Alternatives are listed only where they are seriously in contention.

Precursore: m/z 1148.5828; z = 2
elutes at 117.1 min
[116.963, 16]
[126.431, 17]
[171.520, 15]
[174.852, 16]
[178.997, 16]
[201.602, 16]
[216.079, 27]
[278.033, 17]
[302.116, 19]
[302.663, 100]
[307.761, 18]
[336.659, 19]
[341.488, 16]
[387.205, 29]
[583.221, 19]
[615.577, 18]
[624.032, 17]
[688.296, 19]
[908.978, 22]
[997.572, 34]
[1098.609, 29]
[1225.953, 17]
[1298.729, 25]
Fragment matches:
- y10, 997.572
- y11, 1098.609
- y13, 1298.729
- b3, 302.116
- b7, 688.296
Candidate sequences:
1. M[+15.9949]GPLSADYFTVTPQVLEAVGGK [toss-up, 60%]
Observed mass: 2295.151 Da

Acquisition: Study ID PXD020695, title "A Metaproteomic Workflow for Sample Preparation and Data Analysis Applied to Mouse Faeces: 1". Experimental condition: organism: mouse gut metagenome; material: faeces. Digestion: trypsin. Spectra from Q Exactive HF, fragmentation method HCD.